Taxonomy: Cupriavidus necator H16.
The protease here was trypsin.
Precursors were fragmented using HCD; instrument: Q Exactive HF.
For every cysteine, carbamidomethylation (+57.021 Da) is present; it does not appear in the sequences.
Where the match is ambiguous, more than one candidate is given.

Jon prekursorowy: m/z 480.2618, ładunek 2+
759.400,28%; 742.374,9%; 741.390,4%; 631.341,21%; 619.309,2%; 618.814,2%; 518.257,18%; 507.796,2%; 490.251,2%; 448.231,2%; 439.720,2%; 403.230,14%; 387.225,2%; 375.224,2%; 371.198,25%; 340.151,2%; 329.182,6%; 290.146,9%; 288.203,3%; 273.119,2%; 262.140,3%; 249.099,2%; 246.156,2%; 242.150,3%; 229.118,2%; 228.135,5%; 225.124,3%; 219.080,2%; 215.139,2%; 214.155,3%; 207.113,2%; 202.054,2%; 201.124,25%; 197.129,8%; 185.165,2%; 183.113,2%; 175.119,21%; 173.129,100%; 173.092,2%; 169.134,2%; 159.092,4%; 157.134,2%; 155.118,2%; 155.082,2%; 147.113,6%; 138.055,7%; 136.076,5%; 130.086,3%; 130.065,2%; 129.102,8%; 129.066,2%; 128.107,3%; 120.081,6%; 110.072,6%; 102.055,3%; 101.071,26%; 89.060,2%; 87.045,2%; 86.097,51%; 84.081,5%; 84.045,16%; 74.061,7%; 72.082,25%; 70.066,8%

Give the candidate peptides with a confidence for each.
TVQLDIDR
Confidence: 0.99
Competing matches: none in contention

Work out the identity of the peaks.
72.08	immonium V
74.06	a1
84.05	immonium Q-NH3
86.10	immonium L/I
101.07	immonium Q
173.13	a2
175.12	y1
183.11	b2-H2O
201.12	b2
214.16	internal QL-CO
228.14	internal VQ
229.12	internal LD
242.15	internal QL
273.12	y2-NH3
290.15	y2
329.18	b3
371.20	y6-H2O 2+
403.23	y3
518.26	y4
631.34	y5
741.39	y6-H2O
742.37	y6-NH3
759.40	y6

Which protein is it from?
Response regulator containing an atypical phosphorylation pocket (H16_A3132, Q0K714), residues 84 to 91.

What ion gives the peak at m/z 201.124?
Ion b2 is the peak at m/z 201.124: the first 2 residues (TV), charge 1+.

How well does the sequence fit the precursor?
The theoretical m/z is 480.2615, which gives an error of +0.7 ppm.

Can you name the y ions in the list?
y1, y2, y3, y4, y5 and y6.